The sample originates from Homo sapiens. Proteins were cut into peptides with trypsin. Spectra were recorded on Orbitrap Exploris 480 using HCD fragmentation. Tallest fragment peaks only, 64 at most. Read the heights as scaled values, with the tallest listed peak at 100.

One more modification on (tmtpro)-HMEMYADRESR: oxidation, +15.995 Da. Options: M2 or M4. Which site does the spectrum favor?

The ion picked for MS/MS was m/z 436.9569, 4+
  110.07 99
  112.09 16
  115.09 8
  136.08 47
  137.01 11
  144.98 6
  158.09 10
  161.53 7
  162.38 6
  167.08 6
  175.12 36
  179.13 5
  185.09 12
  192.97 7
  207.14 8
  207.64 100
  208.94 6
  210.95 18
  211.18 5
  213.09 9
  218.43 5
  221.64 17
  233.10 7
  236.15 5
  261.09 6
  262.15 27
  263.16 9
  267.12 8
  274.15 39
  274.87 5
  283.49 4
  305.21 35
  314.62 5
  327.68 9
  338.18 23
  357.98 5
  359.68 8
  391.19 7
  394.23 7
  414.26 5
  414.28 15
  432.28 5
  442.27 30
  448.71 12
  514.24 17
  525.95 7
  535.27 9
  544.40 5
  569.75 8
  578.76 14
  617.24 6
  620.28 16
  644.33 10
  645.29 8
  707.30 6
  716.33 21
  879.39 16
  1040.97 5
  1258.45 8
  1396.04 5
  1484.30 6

Checked against b(3)^2 at 359.68, y(8)^2 at 514.24 and y(9)^2 at 578.76: M2 fits, no fit for M4. Site assignment: M2 ((tmtpro)-HM(ox)EMYADRESR).

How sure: high, 99%
Peak annotations: 175.12 y(1); 262.15 y(2); 391.19 y(3); 274.15 y(4)^2; 448.71 y(7)^2; 514.24 y(8)^2; 578.76 y(9)^2; 442.27 b(1); 221.64 b(1)^2; 359.68 b(3)^2; 158.09 y(1)-NH3; 645.29 y(5)-NH3; 716.33 y(6)-NH3; 879.39 y(7)-NH3; 569.75 y(9)-H2O^2; 414.28 a(1); 233.10 internal EM-CO; 261.09 internal EM; 110.07 immonium H; 112.09 immonium R-NH3; 136.08 immonium Y; 305.21 cleaved tag